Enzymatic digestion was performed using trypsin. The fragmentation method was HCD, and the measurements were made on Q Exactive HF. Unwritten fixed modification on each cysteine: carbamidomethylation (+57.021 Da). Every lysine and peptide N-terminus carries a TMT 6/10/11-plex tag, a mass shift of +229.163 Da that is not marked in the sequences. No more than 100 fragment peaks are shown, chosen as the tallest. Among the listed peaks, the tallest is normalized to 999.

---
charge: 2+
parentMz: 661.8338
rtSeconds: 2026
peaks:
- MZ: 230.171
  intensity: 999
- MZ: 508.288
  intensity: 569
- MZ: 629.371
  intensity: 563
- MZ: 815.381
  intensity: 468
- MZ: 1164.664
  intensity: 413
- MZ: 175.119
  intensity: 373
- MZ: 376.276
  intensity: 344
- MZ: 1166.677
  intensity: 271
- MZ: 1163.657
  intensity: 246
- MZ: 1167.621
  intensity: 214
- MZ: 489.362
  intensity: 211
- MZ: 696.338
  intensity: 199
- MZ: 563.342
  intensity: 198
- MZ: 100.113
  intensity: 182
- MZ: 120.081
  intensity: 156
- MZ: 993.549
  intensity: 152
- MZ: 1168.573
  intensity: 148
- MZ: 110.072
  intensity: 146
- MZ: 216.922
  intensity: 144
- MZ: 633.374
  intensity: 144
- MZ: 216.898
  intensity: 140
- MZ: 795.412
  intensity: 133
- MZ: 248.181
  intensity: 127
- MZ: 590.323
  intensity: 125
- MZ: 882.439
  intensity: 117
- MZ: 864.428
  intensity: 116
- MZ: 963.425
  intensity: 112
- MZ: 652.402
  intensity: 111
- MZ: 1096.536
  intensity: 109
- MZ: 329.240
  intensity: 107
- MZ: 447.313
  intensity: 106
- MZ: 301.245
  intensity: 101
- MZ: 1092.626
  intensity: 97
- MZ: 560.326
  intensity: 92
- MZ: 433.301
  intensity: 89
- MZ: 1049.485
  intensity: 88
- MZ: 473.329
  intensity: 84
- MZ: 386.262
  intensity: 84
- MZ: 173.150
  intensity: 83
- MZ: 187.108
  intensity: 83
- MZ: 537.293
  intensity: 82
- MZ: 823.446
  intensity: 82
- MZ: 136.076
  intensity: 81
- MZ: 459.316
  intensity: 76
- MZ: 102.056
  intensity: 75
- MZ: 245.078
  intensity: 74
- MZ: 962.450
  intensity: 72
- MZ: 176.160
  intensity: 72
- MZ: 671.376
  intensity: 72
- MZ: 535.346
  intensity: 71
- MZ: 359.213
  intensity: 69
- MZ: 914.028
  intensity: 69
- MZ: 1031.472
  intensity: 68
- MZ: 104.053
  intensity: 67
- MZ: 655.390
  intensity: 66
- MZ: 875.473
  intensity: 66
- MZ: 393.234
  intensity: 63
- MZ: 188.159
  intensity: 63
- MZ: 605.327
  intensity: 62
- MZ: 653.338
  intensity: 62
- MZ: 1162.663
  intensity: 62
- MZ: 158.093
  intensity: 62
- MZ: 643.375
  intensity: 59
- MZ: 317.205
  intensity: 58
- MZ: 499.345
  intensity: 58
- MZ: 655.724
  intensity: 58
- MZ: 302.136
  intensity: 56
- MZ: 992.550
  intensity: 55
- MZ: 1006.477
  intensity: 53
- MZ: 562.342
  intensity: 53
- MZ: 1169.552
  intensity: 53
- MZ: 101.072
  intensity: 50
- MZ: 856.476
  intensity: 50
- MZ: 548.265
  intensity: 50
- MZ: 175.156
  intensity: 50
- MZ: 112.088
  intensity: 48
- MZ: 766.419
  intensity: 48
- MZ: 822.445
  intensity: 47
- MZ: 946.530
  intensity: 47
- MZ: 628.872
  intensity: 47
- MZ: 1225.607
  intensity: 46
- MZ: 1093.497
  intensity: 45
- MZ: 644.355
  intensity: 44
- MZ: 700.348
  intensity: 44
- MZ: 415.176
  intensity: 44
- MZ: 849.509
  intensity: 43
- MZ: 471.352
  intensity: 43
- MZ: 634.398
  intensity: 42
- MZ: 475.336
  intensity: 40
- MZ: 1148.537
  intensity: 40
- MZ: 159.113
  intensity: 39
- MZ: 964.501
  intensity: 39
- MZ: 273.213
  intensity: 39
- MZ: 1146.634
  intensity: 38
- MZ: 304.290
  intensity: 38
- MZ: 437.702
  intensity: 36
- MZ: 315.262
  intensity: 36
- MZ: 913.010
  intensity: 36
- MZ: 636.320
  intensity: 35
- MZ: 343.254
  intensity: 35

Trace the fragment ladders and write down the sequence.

The neutral mass of the precursor (m/z 661.8338, 2+) is 1321.653 Da.

The y-ion series, read from the C-terminus, with a start of 19.018 (water plus a proton):
y1 175.119: +156.101 = R
y 508.288: +333.169 = a gap (residues unknown)
y 1006.477: +498.189 = a gap (residues unknown)
Subtracting the last y ion from MH+: 316.18 = S with the terminal +229.16

From a start of one proton (1.007), the b ions read from the N-terminal end:
b1 317.205: +316.198 = S with the terminal +229.16
b3 537.293: +220.088 = a gap (could be G + Y, in either order)
b4 700.348: +163.055 = Y
b5 815.381: +115.033 = D
b6 962.450: +147.069 = F
b7 1049.485: +87.035 = S
b8 1148.537: +99.052 = V
Gap from the last b ion to MH+ - H2O: 156.11 = R

Combined: S{220.088}YDFSVR. These steps give only the mass of each gap.

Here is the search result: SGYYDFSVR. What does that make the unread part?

GY weighs 220.085, for the gap of 220.088.
Calculated mass 1321.651 Da; observed 1321.653 Da.

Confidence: 99%
Interpreted peaks: 112.088 = imm(R-NH3) | 120.081 = imm(F) | 136.076 = imm(Y) | 158.093 = y(1)-NH3 | 175.119 = y(1) | 230.171 = intact tag | 317.205 = b(1) | 508.288 = y(4) | 537.293 = b(3) | 700.348 = b(4) | 815.381 = b(5) | 962.450 = b(6) | 1006.477 = y(8) | 1031.472 = b(7)-H2O | 1049.485 = b(7) | 1148.537 = b(8)